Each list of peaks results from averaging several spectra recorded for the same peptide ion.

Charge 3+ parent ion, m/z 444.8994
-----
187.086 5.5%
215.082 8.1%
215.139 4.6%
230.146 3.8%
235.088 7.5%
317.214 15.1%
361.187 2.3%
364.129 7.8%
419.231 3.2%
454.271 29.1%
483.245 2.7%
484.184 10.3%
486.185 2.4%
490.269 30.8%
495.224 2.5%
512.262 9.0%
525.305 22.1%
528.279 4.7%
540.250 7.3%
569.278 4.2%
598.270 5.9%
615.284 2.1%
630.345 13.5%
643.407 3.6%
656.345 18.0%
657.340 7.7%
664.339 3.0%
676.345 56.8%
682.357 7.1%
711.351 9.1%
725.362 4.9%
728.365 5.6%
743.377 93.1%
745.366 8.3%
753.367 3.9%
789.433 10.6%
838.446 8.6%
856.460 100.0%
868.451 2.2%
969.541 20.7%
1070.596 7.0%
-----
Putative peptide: MMTILSMAHGLK - very strong
Modifications: none
Order not shown by the fragments: G10-K12
Assigned peaks:
  317.214 y3
  454.271 y4
  525.305 y5
  656.345 y6
  743.377 y7
  856.460 y8
  969.541 y9
  1070.596 y10
  364.129 b3
  725.362 y7-H2O
  838.446 y8-H2O
  235.088 a2
  215.139 int TI
  657.340 y6 isotope

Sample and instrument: The analysed material came from Zea mays. MS/MS fragmentation: CID.